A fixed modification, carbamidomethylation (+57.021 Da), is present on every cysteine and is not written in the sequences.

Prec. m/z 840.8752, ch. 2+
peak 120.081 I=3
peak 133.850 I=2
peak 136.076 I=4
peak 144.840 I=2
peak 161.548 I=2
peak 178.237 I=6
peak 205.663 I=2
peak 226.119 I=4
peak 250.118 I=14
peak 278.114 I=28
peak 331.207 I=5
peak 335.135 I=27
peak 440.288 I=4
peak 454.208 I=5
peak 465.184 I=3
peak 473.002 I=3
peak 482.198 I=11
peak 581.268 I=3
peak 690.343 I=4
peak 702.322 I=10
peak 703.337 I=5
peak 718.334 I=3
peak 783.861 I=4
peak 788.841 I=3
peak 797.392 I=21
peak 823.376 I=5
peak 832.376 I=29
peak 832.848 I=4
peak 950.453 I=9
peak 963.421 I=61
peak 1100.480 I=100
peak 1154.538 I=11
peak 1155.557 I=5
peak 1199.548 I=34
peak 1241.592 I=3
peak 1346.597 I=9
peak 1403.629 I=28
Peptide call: NYGFVHMENEEVGR
Reliability: 99%
Formula: C72H105N21O24S
Calculated mass: 1679.7362 Da
Matched intensity: 81%
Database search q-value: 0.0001
Taxon: Trichoplusia ni
Stretches of unproven order: N9-E11, V12-R14
Ions assigned: 120.081 imm. F | 136.076 imm. Y | 250.118 a2 | 278.114 b2 | 331.207 y3 | 335.135 b3 | 454.208 a4 | 465.184 b4-NH3 | 482.198 b4 | 581.268 b5 | 702.322 y12^2 | 703.337 y6 | 718.334 b6 | 783.861 y13^2 | 832.376 y7 | 963.421 y8 | 1100.480 y9 | 1199.548 y10 | 1346.597 y11 | 1403.629 y12

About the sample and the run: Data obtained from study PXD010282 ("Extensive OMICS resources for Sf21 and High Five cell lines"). Species listed for the study: Spodoptera frugiperda and Trichoplusia ni. The sample: strain: High Five; material: cells; extract: tryptic peptides, high pH reversed-phase prefractionated; method: MaxQuant Andromeda peak list, HCD FTMS. Digestion enzyme: trypsin. These are deconvoluted peaks, so an ion of higher charge, the precursor included, can appear at its 1+ m/z.